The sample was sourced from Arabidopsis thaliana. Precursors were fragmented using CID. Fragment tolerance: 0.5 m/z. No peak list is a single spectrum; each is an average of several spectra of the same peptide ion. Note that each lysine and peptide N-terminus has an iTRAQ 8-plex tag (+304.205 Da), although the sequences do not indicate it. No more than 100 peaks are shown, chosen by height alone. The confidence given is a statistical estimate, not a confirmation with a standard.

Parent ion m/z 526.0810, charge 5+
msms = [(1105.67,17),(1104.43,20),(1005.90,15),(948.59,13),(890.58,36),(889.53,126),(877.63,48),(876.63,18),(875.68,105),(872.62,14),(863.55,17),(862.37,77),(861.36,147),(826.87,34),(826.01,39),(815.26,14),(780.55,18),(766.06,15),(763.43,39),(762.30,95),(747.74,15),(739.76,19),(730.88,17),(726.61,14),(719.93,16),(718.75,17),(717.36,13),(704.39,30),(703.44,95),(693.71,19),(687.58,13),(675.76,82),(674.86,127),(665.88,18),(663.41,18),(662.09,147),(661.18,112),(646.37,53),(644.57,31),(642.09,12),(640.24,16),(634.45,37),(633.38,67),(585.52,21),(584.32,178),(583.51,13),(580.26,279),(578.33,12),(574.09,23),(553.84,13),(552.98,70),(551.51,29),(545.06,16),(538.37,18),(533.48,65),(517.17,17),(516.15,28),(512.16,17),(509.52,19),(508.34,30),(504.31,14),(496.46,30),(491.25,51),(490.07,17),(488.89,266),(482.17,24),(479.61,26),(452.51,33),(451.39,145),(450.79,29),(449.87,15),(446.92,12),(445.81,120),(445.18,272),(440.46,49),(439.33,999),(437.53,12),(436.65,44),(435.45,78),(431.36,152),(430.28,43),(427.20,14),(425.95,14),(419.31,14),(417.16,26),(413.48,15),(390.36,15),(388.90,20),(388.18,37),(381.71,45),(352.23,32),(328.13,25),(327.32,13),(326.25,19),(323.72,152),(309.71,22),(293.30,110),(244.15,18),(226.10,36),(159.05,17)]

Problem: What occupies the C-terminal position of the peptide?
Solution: Lysine (K)

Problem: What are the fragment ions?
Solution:
451.39  y1+
877.63  y5+
439.33  y5++
488.89  y6++
552.98  y7++
674.86  y9++
646.37  b3+
323.72  b3++
703.44  b4+
889.53  b5+
762.30  b10++
826.01  b11++
875.68  b12++
452.51  y1+ iso1
704.39  b4+ iso1
890.58  b5+ iso1

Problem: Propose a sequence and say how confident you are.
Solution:
1) NNLGWPYEPFQVPDDVK (very high)

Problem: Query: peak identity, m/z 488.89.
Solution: Ion: y6++. m/z: 488.89. Corresponds to the last 6 residues (VPDDVK), charge 2+.

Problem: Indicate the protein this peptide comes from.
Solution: Transketolase-1, chloroplastic (TKL-1, Q8RWV0), residues 354 to 370.

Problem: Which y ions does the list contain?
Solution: y1, y5, y6, y7 and y9.

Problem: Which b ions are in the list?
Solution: b3, b4, b5, b10, b11 and b12.